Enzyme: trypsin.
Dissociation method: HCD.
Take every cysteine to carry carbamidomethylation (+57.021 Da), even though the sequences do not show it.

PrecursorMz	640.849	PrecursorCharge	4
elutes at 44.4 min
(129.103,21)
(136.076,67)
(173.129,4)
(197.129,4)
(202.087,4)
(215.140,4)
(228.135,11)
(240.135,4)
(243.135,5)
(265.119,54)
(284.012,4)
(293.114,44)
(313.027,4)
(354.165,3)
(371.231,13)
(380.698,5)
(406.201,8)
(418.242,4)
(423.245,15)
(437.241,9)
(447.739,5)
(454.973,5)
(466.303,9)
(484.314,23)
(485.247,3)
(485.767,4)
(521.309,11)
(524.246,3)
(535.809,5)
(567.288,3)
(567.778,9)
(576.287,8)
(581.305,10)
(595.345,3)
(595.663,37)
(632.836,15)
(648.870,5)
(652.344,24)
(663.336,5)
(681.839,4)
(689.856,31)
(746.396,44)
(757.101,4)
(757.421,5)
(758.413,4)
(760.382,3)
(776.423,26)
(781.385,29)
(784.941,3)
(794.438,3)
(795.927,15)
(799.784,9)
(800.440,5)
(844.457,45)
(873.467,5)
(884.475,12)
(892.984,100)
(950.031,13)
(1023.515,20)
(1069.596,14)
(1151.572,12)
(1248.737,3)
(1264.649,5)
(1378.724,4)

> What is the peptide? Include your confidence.
1. YELEKLPPVLNLQELEAYRDK 99%

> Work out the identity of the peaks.
| m/z | ion |
|---|---|
| 129.103 | y1-H2O |
| 136.076 | imm. Y |
| 197.129 | int(PV) |
| 215.140 | int(EL-CO) |
| 228.135 | int(LN) |
| 243.135 | int(EL) |
| 265.119 | a2 |
| 293.114 | b2 |
| 371.231 | int(LEK) |
| 406.201 | b3 |
| 418.242 | y3 |
| 437.241 | b7++ |
| 447.739 | y7++ |
| 484.314 | int(LEKL) |
| 485.767 | b8++ |
| 521.309 | int(PPVLN) |
| 567.288 | y9-H2O++ |
| 567.778 | y9-NH3++ |
| 576.287 | y9++ |
| 581.305 | y4 |
| 595.663 | y15+++ |
| 632.836 | y10++ |
| 648.870 | b11++ |
| 652.344 | y5 |
| 663.336 | b5 |
| 689.856 | y11++ |
| 746.396 | y12++ |
| 758.413 | b6-H2O |
| 776.423 | b6 |
| 781.385 | y6 |
| 795.927 | y13++ |
| 799.784 | y20+++ |
| 844.457 | y14++ |
| 873.467 | b7 |
| 884.475 | y15-NH3++ |
| 892.984 | y15++ |
| 1023.515 | y8 |
| 1069.596 | b9 |
| 1151.572 | y9 |
| 1264.649 | y10 |

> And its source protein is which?
Syndetin (VPS50, Q96JG6), residues 72 to 92.